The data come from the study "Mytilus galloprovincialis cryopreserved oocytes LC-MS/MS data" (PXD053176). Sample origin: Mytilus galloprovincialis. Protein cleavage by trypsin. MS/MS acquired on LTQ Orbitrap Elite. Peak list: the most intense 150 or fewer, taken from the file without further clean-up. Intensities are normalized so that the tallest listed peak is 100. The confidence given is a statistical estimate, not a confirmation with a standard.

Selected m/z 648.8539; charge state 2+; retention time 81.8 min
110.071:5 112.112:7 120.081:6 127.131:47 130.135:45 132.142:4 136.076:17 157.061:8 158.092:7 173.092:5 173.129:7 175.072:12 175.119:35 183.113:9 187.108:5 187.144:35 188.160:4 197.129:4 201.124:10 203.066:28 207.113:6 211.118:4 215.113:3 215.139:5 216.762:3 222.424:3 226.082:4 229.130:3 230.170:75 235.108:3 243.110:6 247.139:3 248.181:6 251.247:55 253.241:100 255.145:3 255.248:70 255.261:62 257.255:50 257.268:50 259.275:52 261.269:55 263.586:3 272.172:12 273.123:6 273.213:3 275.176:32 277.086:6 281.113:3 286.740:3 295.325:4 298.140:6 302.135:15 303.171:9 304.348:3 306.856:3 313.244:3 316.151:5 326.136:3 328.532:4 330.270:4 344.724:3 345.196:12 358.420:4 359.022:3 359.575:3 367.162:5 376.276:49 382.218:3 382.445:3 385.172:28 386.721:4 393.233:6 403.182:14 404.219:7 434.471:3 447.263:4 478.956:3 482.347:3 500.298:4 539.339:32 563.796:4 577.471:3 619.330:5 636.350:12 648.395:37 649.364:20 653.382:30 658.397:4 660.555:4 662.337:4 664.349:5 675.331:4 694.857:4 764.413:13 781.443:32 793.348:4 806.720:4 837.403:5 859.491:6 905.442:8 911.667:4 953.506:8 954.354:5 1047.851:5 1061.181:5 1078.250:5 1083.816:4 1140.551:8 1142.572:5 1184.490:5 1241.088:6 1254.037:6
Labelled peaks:
127.131 → reporter
130.135 → reporter
136.076 → immonium Y
175.072 → a(2)
203.066 → b(2)
230.170 → cleaved tag
298.140 → DVT-H2O internal
302.135 → b(3)
316.151 → DVT internal
376.276 → y(1)
385.172 → b(4)-H2O
403.182 → b(4)
539.339 → y(2)
636.350 → y(3)-NH3
653.382 → y(3)
764.413 → y(4)-NH3
781.443 → y(4)
Rank 1: SDVTIQNYK(tmt)
Estimated probability: 99%
Mods: a TMT 6/10/11-plex tag on K9
Mass error: +0.6 ppm
Explained intensity: 30%
Cleavages seen: 7 of 8
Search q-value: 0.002
Measured neutral mass: 1295.693 Da